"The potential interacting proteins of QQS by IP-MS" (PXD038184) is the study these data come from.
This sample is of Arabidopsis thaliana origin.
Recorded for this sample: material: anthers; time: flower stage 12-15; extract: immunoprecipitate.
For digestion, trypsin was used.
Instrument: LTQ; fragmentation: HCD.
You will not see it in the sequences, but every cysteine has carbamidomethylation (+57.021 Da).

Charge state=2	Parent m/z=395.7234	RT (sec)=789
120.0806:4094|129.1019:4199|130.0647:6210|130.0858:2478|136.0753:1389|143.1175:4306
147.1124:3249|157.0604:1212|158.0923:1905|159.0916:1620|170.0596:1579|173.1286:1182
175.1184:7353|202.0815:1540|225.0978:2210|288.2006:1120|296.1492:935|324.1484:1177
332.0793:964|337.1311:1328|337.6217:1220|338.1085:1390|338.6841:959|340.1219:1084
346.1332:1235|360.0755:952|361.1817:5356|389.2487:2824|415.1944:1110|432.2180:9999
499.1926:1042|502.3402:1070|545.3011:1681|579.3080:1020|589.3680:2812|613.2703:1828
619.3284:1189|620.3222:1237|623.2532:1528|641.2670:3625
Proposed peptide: SNSLTIR [50%] or SNSLTLR [50%]
Observed mass: 789.432 Da
Fragment ions for the leading candidate:
ion	m/z
y1 +R	175.1184
y2 +I	288.2006
y3 +T	389.2487
y4 +L	502.3402
y5 +S	589.3680
b2 +SN	202.0815
y1-NH3	158.0923